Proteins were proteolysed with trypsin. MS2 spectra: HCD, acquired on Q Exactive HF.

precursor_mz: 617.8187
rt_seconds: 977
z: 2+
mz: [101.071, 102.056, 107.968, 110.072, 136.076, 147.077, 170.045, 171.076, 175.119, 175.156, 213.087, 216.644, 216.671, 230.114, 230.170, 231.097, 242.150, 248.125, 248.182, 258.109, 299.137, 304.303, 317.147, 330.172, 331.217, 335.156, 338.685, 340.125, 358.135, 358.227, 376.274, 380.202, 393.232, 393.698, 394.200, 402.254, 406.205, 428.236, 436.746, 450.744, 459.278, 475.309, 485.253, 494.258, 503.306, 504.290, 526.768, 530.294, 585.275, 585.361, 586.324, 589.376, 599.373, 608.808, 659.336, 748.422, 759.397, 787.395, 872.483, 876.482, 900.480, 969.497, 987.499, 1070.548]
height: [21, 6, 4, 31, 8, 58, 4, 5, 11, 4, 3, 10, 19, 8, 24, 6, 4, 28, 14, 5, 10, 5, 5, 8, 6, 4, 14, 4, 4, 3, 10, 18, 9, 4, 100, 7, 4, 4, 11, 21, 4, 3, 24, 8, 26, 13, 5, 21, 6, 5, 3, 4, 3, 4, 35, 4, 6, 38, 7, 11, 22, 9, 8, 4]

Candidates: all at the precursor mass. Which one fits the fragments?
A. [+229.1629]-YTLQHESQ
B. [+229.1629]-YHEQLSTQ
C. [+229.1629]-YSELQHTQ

Answer: B, [+229.1629]-YHEQLSTQ. A count of matched b and y ions gives 4 for A, 11 for B and 5 for C.

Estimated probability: 99%
Matched peaks: {"147.077": "y1", "248.125": "y2", "335.156": "y3", "393.232": "b1", "530.294": "b2", "659.336": "b3", "787.395": "b4", "394.200": "b4²⁺", "900.480": "b5", "450.744": "b5²⁺", "494.258": "b6²⁺", "230.114": "y2-H2O", "231.097": "y2-NH3", "317.147": "y3-H2O", "969.497": "b6-H2O", "485.253": "b6-H2O²⁺", "1070.548": "b7-H2O", "759.397": "a4", "872.483": "a5", "608.808": "precursor-H2O²⁺", "242.150": "internal-QL", "258.109": "internal-EQ", "101.071": "Q immonium", "102.056": "E immonium", "110.072": "H immonium", "136.076": "Y immonium", "230.170": "tag ion"}